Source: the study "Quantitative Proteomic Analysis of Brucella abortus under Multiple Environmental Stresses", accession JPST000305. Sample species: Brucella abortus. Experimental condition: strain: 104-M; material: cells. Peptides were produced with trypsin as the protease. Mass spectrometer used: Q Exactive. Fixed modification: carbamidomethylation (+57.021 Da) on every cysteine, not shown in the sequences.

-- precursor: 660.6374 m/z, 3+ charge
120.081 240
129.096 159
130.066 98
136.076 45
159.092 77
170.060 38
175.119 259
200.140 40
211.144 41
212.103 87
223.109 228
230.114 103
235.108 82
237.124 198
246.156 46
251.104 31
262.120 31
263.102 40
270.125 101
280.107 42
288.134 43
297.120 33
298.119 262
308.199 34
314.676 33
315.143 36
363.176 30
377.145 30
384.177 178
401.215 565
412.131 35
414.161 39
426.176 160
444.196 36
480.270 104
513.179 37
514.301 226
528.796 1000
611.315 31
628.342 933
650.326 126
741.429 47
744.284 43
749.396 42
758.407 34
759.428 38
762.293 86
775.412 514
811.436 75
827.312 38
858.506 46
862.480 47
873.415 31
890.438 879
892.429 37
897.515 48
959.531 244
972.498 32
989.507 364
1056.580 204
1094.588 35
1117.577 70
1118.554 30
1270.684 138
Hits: {"EWQCGTTQVDFNLPER": "99%"}
Calculated mass: 1978.8843 Da | Cleavages seen: 9 of 15 | Protein: Threonine--tRNA ligase (thrS, Q57D65) | Species: Brucella abortus | Precursor neutral mass: 1978.890 Da | Order not fixed by the main ion series: E1-T6, P14-E15
Fragment ions:
120.081 240 [imm F]
129.096 159 [n/a]
130.066 98 [n/a]
136.076 45 [n/a]
159.092 77 [imm W]
170.060 38 [n/a]
175.119 259 [y1]
200.140 40 [n/a]
211.144 41 [LP internal]
212.103 87 [TQ-H2O internal]
223.109 228 [n/a]
230.114 103 [TQ internal]
235.108 82 [DF-CO internal]
237.124 198 [n/a]
246.156 46 [n/a]
251.104 31 [n/a]
262.120 31 [FN internal]
263.102 40 [DF internal]
270.125 101 [n/a]
280.107 42 [n/a]
288.134 43 [a2]
297.120 33 [n/a]
298.119 262 [b2-H2O]
308.199 34 [n/a]
314.676 33 [y5 2+]
315.143 36 [n/a]
363.176 30 [n/a]
377.145 30 [DFN internal]
384.177 178 [n/a]
401.215 565 [y3]
412.131 35 [n/a]
414.161 39 [n/a]
426.176 160 [b3-H2O]
444.196 36 [n/a]
480.270 104 [n/a]
513.179 37 [n/a]
514.301 226 [y4]
528.796 1000 [n/a]
611.315 31 [y5-NH3]
628.342 933 [y5]
650.326 126 [n/a]
741.429 47 [n/a]
744.284 43 [b6-H2O]
749.396 42 [n/a]
758.407 34 [n/a]
759.428 38 [n/a]
762.293 86 [b6]
775.412 514 [y6]
811.436 75 [n/a]
827.312 38 [n/a]
858.506 46 [n/a]
862.480 47 [n/a]
873.415 31 [y7-NH3]
890.438 879 [y7]
892.429 37 [n/a]
897.515 48 [n/a]
959.531 244 [n/a]
972.498 32 [n/a]
989.507 364 [y8]
1056.580 204 [n/a]
1094.588 35 [n/a]
1117.577 70 [y9]
1118.554 30 [n/a]
1270.684 138 [n/a]